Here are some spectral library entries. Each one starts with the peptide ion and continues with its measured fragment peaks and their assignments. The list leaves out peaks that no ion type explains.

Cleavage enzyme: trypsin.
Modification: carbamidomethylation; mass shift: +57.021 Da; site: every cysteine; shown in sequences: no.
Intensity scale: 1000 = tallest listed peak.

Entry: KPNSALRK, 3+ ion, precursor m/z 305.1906
[70.065, 480] = P immonium
[84.081, 1000] = K-NH3 immonium
[86.097, 46] = L/I immonium
[129.102, 68] = y1-H2O
[130.086, 22] = y1-NH3
[147.113, 28] = y1
[303.215, 29] = y2
[384.231, 25] = b7^2
[384.722, 54] = y7-NH3^2
[393.235, 107] = y7^2
[416.298, 78] = y3
[487.335, 35] = y4
[574.367, 82] = y5
[671.385, 27] = y6-NH3
[688.410, 117] = y6
Assignment confidence: 99%

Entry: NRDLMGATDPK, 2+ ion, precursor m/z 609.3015
[101.108, 26] = K immonium
[129.102, 147] = y1-H2O
[130.086, 45] = y1-NH3
[147.113, 154] = y1
[226.155, 168] = y2-H2O
[227.139, 25] = y2-NH3
[244.166, 1000] = y2
[254.124, 19] = b2-NH3
[271.152, 18] = b2
[369.152, 16] = b3-NH3
[386.178, 26] = b3
[482.235, 14] = b4-NH3
[588.300, 10] = y6
[600.293, 12] = parent-H2O^2
[600.788, 13] = parent-NH3^2
[630.302, 23] = b5
[687.327, 18] = b6
[730.368, 12] = a7
[758.356, 19] = b7
[831.412, 13] = a8
[832.419, 14] = y8
[859.414, 16] = b8
[956.428, 18] = b9-H2O
[957.414, 47] = b9-NH3
[974.437, 760] = b9
Assignment confidence: 99%

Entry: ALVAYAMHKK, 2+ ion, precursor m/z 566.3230
[84.081, 412] = K-NH3 immonium
[86.097, 848] = L/I immonium
[110.071, 252] = H immonium
[129.102, 600] = y1-H2O
[130.086, 214] = y1-NH3
[136.076, 188] = Y immonium
[143.118, 110] = VA-CO internal
[147.113, 585] = y1
[157.134, 800] = a2
[171.113, 101] = VA internal
[185.129, 1000] = b2
[266.159, 74] = HK internal
[275.208, 62] = y2
[284.196, 531] = b3
[389.208, 107] = y6^2
[412.270, 105] = y3
[474.263, 357] = y8^2
[543.310, 91] = y4
[614.341, 211] = y5
[777.406, 349] = y6
[848.448, 590] = y7
[947.506, 246] = y8
Assignment confidence: 99%

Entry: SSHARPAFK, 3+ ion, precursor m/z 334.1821
[70.065, 241] = P immonium
[74.060, 724] = y1^2
[84.081, 1000] = K-NH3 immonium
[110.071, 854] = H immonium
[112.087, 81] = R-NH3 immonium
[120.081, 481] = F immonium
[129.102, 597] = y1-H2O
[130.086, 440] = y1-NH3
[147.077, 294] = a2
[147.113, 442] = y1
[175.072, 81] = b2
[276.161, 276] = y7^3
[294.180, 70] = y2
[305.171, 106] = y8^3
[345.209, 173] = y6^2
[354.183, 86] = b7^2
[405.227, 60] = y7-NH3^2
[413.739, 229] = y7^2
[457.254, 63] = y8^2
[462.268, 71] = y4
[689.410, 174] = y6
Assignment confidence: 99%